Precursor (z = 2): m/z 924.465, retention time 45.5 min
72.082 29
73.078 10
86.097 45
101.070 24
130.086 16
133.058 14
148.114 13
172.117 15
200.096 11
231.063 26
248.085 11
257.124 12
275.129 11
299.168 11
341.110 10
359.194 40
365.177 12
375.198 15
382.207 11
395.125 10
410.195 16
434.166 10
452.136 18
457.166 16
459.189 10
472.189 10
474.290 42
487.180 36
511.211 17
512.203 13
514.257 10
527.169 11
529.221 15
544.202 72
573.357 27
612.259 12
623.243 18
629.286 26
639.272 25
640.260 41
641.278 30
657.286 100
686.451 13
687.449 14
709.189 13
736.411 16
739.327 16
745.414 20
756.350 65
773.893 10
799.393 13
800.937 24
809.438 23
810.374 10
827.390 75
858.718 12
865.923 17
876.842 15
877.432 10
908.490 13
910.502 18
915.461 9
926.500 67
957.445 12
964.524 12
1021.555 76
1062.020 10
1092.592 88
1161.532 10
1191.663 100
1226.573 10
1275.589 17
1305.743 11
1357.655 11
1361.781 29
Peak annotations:
y4	474.290
y5 +V	573.357
y6 +I	686.451
y8 +DY	964.524
y9 +G	1021.555
y10 +A	1092.592
y11 +V	1191.663
y13 +GI	1361.781
y14++ +Q	745.414
y15++ +Q	809.438
b2 +DD	231.063
b4 +QQ	487.180
b5 +G	544.202
b6 +I	657.286
b7 +V	756.350
b8 +A	827.390
b12	1275.589
y1-NH3	130.086
y14-H2O++	736.411
y15-NH3++	800.937
b3-H2O	341.110
b5-NH3	527.169
b6-H2O	639.272
b6-NH3	640.260
b7-NH3	739.327
b8-NH3	810.374
a6	629.286
a8	799.393
parent-H2O++	915.461
int(QQ)	257.124
V immonium	72.082
L/I immonium	86.097
Q immonium	101.070
Candidate: DDQQGIVAGDYIVDVLK (99%)
Modifications: none | Molecular formula: C81H130N20O29 | Explained intensity: 65% | Bonds covered: 11 of 16 | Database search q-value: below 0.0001 | Protein: Branched-chain amino acid ABC transporter, periplasmic amino acid-binding protein (BraC-like) (PP_4867, Q88DF8) | Protein positions: 148-164 | Protein's organism: Pseudomonas putida | Precursor neutral mass: 1846.915 Da | Stretches of unproven order: D10-Y11, D14-K17

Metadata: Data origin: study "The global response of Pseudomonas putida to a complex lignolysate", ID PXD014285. The sample originates from Pseudomonas putida KT2440. Cell pellet proteins extracted, quantified by BioRad DC assay, reduced, alkylated, trypsin digested; 20 ug peptides analysed on Agilent 1290 UHPLC coupled to 6550 iFunnel Q-TOF. The sample: strain: KT2440; material: cell pellet; time: 10 hours. The protease here was trypsin. Instrument | 6550 iFunnel Q-TOF LC/MS.